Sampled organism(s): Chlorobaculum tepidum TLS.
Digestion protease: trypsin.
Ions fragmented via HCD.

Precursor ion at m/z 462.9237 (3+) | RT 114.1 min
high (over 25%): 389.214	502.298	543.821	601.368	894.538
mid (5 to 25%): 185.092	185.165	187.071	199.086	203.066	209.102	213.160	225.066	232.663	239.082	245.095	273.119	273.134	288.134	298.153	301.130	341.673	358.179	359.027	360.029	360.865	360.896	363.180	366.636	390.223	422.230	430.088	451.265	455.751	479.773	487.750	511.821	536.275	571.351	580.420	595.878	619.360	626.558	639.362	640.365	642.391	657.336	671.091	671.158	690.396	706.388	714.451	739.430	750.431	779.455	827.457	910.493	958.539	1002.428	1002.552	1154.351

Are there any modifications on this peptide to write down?
Yes. To report: oxidation on M5.

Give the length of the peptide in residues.
It contains 11 residues.

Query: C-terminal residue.
Arginine (R).

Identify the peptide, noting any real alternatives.
NWKPM(+15.99)IVIVDR - 99%

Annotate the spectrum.
273.119 is y2-17, 273.134 is a2, 301.130 is b2, 358.179 is int(PM(+15.99)I), 389.214 is y3, 479.773 is y8^2+, 502.298 is y4, 511.821 is y9-64^2+, 543.821 is y9^2+, 601.368 is y5, 714.451 is y6, 894.538 is y8-64, 958.539 is y8

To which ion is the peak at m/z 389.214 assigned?
m/z 389.214 represents y3, namely the last 3 residues (VDR), charge 1+.